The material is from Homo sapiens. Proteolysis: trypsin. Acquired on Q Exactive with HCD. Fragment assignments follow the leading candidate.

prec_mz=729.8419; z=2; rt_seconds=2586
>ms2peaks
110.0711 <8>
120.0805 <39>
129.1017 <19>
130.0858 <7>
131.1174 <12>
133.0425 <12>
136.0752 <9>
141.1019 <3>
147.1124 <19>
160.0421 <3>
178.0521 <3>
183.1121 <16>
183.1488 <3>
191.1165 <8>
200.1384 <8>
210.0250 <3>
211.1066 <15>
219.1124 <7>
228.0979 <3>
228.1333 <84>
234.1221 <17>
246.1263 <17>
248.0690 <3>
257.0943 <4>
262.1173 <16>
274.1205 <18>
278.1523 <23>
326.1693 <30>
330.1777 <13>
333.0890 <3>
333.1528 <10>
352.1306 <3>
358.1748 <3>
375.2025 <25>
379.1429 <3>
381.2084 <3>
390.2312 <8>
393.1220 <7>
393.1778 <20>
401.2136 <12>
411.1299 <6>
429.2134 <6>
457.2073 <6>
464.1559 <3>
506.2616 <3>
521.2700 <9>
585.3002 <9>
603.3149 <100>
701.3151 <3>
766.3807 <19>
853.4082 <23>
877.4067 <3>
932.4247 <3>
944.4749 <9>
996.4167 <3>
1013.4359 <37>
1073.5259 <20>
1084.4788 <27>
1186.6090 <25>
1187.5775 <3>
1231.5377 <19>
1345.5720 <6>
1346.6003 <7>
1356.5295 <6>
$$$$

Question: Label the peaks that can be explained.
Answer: 120.08 Imm-F, 129.10 y(1)-18, 130.09 y(1)-17, 133.04 Imm-C(cam), 136.08 Imm-Y, 147.11 y(1), 191.12 int FA-28, 200.14 a(2), 211.11 b(2)-17, 219.11 int FA, 228.13 b(2), 234.12 int NF-28, 248.07 int C[Carbamidomethyl]S, 262.12 int NF, 278.15 y(2), 326.17 int PLD, 333.15 int NFA, 358.17 b(3)-17, 375.20 b(3), 379.14 int FAC[Carbamidomethyl], 393.12 int C[Carbamidomethyl]SY-18, 393.18 y(3), 411.13 int C[Carbamidomethyl]SY, 429.21 b(4)-17, 457.21 int PLDM, 506.26 y(4), 585.30 y(5)-18, 603.31 y(5), 766.38 y(6), 853.41 y(7), 996.42 y(8)-17, 1013.44 y(8), 1084.48 y(9), 1231.54 y(10), 1345.57 y(11)

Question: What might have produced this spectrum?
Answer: INFAC[Carbamidomethyl]SYPLDMK (0.99)

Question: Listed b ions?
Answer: b2 and b3.

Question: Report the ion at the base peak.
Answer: m/z 603.3149 is identified as y(5), representing the last 5 residues (PLDMK), charge 1+.